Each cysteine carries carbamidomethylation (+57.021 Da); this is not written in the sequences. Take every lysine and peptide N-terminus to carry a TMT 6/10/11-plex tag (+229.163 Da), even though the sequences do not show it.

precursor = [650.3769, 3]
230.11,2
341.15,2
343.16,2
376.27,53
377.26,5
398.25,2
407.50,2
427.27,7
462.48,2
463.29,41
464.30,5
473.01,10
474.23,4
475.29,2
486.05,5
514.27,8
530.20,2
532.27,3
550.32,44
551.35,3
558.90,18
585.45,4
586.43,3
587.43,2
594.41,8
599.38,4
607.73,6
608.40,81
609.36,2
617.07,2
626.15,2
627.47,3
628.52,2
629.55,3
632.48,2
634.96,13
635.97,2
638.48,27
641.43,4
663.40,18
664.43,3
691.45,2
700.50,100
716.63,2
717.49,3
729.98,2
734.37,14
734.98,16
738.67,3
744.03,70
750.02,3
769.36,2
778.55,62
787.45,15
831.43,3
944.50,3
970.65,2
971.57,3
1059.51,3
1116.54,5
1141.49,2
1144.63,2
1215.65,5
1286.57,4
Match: SVGLMNIDGVAISSK 99%
Monoisotopic mass: 1948.1069 Da | Share of listed intensity explained: 82% | Bond coverage: 9 of 14 | Organism: Homo sapiens | Neutral mass: 1948.109 Da | Residues whose order the peaks leave open: S1-N6
Matched peaks: 700.50 = b12++, 608.40 = b10++, 744.03 = b13++, 778.55 = b14-H2O++, 376.27 = y1, 550.32 = y3, 463.29 = y2, 663.40 = y4, 558.90 = b9++, 734.98 = b13-H2O++, 787.45 = b14++, 734.37 = y5, 634.96 = b11-H2O++, 473.01 = b7++, 1116.54 = b9, 464.30 = y2 isotope, 377.26 = y1 isotope, 1215.65 = b10, 599.38 = b10-H2O++, 1286.57 = b11, 944.50 = b7, 664.43 = y4 isotope, 551.35 = y3 isotope, 831.43 = b6, 532.27 = y3-H2O, 1059.51 = b8, 729.98 = y12-H2O++

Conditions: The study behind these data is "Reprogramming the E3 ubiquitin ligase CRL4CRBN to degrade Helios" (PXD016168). organism=Homo sapiens. The sample: run type: fraction series; strain: Jurkat; material: cells; health: T-cell acute lymphoblastic leukemia cell line; time: 4 hours; tmt channels: vehicle (DMSO) x3, ALV1 1 µM, ALV2 1 µM; fraction: 6. Protein digestion was performed with trypsin. Instrument: Orbitrap Fusion Lumos (fragmentation by CID). The fragment scans are low resolution (about ±0.5 m/z).